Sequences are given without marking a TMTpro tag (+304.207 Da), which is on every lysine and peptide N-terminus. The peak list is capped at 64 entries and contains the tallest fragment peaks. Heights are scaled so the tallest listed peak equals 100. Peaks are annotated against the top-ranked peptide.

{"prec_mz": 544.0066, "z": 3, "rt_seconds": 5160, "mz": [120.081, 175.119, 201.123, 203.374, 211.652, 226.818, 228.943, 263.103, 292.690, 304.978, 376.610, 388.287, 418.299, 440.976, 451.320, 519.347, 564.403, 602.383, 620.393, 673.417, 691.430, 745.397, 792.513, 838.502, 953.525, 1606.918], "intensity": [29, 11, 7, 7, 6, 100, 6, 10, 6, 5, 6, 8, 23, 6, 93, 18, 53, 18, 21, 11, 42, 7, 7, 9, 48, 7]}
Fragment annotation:
451.320 y1 +K
564.403 y2 +I
792.513 y4 +DI
418.299 b1 +I
519.347 b2 +T
620.393 b3 +T
691.430 b4 +A
838.502 b5 +F
953.525 b6 +D
602.383 b3-H2O
673.417 b4-H2O
263.103 int FD
120.081 Imm-F
Best match: ITTAFDIIK - 99%
Calculated mass: 1628.9998 Da
Error: -1.1 ppm
Intensity explained: 68%
Cleavages seen: 8 of 8
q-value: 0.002
From protein: Glutamate synthase (glt, Q6MKY5)
Protein positions: 400-408
Observed mass: 1628.998 Da

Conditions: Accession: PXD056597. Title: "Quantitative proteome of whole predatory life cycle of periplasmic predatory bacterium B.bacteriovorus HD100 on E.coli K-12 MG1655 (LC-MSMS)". Taxonomy: Bdellovibrio bacteriovorus HD100. Recorded for this sample: strain: HD100 and K-12 MG1655; material: cell pellet; genotype: wild type; medium: Ca/HEPES buffer. Proteolytic enzyme: trypsin. Source instrument: Orbitrap Fusion Lumos.